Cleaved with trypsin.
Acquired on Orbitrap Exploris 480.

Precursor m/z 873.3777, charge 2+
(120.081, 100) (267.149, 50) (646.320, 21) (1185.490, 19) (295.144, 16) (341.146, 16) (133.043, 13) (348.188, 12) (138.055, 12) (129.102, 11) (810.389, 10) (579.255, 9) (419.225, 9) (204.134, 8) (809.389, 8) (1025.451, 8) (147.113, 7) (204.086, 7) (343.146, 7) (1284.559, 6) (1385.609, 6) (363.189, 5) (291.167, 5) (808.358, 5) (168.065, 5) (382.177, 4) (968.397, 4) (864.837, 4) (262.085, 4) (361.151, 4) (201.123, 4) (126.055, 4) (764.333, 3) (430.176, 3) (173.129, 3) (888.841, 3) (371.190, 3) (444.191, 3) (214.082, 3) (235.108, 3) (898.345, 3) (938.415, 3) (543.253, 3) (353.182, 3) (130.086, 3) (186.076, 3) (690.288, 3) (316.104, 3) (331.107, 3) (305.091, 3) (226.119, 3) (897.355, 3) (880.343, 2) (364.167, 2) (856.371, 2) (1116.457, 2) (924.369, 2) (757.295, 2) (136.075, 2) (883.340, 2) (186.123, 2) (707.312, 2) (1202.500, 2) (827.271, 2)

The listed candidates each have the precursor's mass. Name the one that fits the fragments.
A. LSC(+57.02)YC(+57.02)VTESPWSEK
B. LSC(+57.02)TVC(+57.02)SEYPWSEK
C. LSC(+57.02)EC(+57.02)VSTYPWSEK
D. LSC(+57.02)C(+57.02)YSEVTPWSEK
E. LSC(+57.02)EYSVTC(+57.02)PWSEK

Which one? B, LSC(+57.02)TVC(+57.02)SEYPWSEK.

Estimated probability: 0.99
Annotation: 147.113 [y_1], 363.189 [y_3], 646.320 [y_5], 809.389 [y_6], 938.415 [y_7], 1025.451 [y_8], 1185.490 [y_9], 1284.559 [y_10], 1385.609 [y_11], 201.123 [b_2], 361.151 [b_3], 129.102 [y_1-18], 130.086 [y_1-17], 343.146 [b_3-18], 444.191 [b_4-18], 543.253 [b_5-18], 173.129 [a_2], 133.043 [immonium C(cam)], 136.075 [immonium Y]